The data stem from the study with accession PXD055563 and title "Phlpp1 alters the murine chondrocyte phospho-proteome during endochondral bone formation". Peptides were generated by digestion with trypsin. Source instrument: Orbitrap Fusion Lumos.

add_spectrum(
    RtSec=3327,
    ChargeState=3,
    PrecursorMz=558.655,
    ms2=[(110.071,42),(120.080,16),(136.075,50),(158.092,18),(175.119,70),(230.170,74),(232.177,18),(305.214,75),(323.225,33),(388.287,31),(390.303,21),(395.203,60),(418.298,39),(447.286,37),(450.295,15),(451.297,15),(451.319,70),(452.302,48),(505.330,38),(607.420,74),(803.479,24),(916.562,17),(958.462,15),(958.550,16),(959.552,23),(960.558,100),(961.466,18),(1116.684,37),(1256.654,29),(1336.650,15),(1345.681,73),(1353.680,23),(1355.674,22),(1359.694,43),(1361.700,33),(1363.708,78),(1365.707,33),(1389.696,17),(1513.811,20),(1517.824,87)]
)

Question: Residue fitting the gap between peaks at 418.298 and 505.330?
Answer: Observed difference: 87.032. Matching residue: serine (S). Residue mass: 87.032.

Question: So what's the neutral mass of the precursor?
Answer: 1672.943 Da, where the mass equals 3 times (m/z − 1.00728).

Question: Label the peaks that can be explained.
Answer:
175.119	y(1)
607.420	y(2)
1256.654	y(8)
418.298	b(1)
505.330	b(2)
158.092	y(1)-NH3
390.303	a(1)
305.214	whole tag

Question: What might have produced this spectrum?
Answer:
#1 [+304.2071]-ISIC[+57.0215]SSDK[+304.2071]R | 99%

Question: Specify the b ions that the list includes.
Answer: b1 and b2.

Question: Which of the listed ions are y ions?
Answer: y1, y2 and y8.

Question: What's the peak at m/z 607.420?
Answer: The peak at m/z 607.420 is assigned to y(2), which represents the last 2 residues (KR), charge 1+.

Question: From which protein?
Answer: Histone deacetylase 1 (Hdac1, O09106), residues 405 to 413.